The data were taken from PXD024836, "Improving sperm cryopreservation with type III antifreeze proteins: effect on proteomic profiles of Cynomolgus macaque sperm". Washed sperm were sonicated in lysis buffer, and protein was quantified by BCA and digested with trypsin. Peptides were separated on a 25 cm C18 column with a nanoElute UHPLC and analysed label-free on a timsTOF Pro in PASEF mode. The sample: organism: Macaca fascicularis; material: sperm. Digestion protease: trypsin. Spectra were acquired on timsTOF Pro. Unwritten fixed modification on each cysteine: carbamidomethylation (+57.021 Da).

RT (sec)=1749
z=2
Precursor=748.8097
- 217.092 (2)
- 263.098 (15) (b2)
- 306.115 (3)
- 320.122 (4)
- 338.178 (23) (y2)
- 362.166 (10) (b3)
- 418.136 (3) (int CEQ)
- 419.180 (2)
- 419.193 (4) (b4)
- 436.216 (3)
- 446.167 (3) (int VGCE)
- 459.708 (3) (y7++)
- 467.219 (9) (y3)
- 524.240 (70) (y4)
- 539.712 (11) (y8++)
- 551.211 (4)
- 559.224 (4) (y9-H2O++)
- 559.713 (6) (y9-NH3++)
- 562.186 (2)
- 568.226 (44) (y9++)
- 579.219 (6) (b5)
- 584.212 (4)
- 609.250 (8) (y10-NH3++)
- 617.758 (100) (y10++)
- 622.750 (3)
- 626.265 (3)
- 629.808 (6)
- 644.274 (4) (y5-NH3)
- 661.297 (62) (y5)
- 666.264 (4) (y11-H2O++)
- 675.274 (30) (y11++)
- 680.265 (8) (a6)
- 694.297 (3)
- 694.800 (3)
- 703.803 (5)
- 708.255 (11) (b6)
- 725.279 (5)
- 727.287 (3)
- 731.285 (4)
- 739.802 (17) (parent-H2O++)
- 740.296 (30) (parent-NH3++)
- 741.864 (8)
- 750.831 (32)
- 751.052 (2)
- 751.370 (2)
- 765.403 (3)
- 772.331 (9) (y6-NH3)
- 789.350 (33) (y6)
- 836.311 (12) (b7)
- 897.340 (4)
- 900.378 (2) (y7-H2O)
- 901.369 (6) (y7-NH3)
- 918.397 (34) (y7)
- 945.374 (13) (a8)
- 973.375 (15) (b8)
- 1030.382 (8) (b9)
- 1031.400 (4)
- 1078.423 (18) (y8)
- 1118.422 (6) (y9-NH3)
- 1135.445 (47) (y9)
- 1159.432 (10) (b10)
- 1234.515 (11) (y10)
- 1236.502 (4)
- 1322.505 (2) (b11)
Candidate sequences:
  FDVGCEQHGEYR | 0.99
Modified residues: only the fixed ones
Chemical formula: C63H89N19O22S
Error: -6.8 ppm
Explained intensity: 86%
Backbone bonds with an ion: 11 of 11
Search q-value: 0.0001
Observed mass: 1495.605 Da
Order taken from the database: none